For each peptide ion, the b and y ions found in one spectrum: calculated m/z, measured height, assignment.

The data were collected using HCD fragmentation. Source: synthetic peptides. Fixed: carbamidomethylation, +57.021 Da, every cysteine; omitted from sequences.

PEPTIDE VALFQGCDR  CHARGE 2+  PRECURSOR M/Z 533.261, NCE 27
171.113	54	b2
175.119	6	y1
284.197	36	b3
290.146	2	y2
318.132	5	y5++
391.666	18	y6++
431.265	6	b4
448.208	24	y7++
450.177	4	y3
483.727	5	y8++
507.198	62	y4
559.324	3	b5
635.257	79	y5
782.325	100	y6
895.409	53	y7
966.446	20	y8

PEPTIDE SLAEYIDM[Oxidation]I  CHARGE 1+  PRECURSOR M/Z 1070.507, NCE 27
272.160	55	b3
279.137	57	y2
394.164	88	y3
401.203	92	b4
507.248	49	y4
564.266	100	b5
670.312	70	y5
677.350	35	b6
792.377	41	b7

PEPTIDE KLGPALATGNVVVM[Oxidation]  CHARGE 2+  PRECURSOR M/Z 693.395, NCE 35
166.053	100	y1
242.186	2	b2
265.122	56	y2
299.208	1	b3
364.190	4	y3
462.269	4	b10++
467.298	1	b5
511.803	5	b11++
580.382	5	b6
651.419	5	b7
752.466	2	b8
809.488	2	b9
923.531	15	b10
1022.599	17	b11
1121.668	12	b12

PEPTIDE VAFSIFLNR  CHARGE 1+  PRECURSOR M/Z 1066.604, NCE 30
175.119	100	y1
318.181	17	b3
405.213	41	b4
518.297	47	b5
549.314	28	y4
665.366	25	b6

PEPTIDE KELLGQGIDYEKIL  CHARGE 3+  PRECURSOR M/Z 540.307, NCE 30
132.102	32	y1
245.186	9	y2
258.145	18	b2
271.171	2	b5++
333.197	9	y5++
335.200	10	b6++
363.711	20	b7++
371.229	22	b3
373.281	17	y3
390.711	5	y6++
447.253	2	y7++
477.766	2	b9++
484.313	31	b4
502.324	22	y4
541.334	15	b5
665.387	25	y5
669.393	18	b6
681.387	2	y12++
687.867	2	b12++
726.414	100	b7
744.409	16	b13++
780.414	73	y6
839.499	10	b8
893.498	3	y7
950.519	10	y8
954.525	12	b9
1117.589	3	b10
1246.631	10	b11

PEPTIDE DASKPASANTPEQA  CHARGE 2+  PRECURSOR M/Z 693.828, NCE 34
187.071	14	b2
218.114	57	y2
274.103	7	b3
347.156	7	y3
402.198	6	b4
421.704	3	b9++
444.209	100	y4
472.228	10	b10++
499.251	3	b5
545.257	13	y5
570.288	8	b6
585.275	7	b12++
649.305	1	b13++
657.320	7	b7
728.357	13	b8
817.369	1	y8
842.400	21	b9
943.448	37	b10
985.458	6	y10
1113.553	2	y11
1169.543	12	b12
1200.585	1	y12

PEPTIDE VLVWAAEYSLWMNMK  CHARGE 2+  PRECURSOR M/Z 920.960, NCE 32
147.113	13	y1
213.160	100	b2
278.153	5	y2
312.228	24	b3
392.196	26	y3
498.307	8	b4
523.237	42	y4
569.345	8	b5
709.316	42	y5
769.424	7	b7
822.400	18	y6
909.432	29	y7
1072.495	31	y8
1201.538	26	y9
1272.575	44	y10
1343.612	40	y11
1529.692	15	y12

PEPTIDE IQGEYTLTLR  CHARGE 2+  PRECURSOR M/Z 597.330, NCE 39
175.119	33	y1
242.150	18	b2
288.203	10	y2
299.171	7	b3
389.251	18	y3
502.335	21	y4
603.382	31	y5
766.446	38	y6
895.488	12	y7
952.510	100	y8
1080.568	10	y9

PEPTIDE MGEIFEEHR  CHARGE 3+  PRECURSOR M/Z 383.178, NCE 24
156.593	3	y2++
175.119	13	y1
189.069	10	b2
221.114	3	y3++
285.635	2	y4++
312.178	29	y2
318.112	10	b3
359.169	34	y5++
415.711	45	y6++
431.196	3	b4
441.220	31	y3
480.233	8	y7++
508.743	98	y8++
570.263	60	y4
717.331	100	y5
830.416	24	y6

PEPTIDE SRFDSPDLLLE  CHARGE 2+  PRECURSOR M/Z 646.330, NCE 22
148.060	10	y1
261.145	48	y2
374.229	6	y3
459.719	20	b8++
506.236	2	b4
516.261	72	b9++
572.803	45	b10++
593.268	4	b5
699.392	3	y6
805.348	5	b7
918.432	39	b8
1031.516	100	b9
1144.600	10	b10